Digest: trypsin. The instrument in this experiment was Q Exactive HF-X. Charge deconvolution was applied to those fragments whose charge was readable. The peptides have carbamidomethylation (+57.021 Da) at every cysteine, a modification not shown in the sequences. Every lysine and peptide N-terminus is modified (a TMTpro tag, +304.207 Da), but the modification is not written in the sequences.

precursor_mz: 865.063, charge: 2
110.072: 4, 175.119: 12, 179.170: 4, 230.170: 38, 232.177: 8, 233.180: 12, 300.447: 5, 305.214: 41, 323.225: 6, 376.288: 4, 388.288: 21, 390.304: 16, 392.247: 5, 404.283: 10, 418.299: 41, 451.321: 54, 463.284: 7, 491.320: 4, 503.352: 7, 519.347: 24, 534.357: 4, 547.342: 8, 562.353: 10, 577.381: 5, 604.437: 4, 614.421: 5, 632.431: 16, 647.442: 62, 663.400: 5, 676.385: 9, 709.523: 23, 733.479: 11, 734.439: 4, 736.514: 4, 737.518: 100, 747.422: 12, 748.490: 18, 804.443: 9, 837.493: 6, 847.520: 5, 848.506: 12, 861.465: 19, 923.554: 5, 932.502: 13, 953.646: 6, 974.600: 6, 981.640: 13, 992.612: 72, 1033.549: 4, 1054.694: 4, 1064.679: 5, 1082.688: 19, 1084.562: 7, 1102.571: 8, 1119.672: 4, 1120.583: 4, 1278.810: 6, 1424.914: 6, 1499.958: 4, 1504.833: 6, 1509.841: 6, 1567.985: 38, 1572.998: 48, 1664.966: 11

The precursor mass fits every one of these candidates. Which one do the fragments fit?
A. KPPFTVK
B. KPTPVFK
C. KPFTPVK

Pick C, KPFTPVK. Matching b and y ions: 4 for A, 4 for B and 8 for C.

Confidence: good
Fragment annotation:
  305.21 cleaved tag
  451.32 y(1)
  647.44 y(3)
  709.52 a(1)
  737.52 b(1)
  748.49 y(4)
  953.65 a(3)
  974.60 y(6)-H2O
  981.64 b(3)
  992.61 y(6)
  1054.69 a(4)
  1064.68 b(4)-H2O
  1082.69 b(4)
  1278.81 b(6)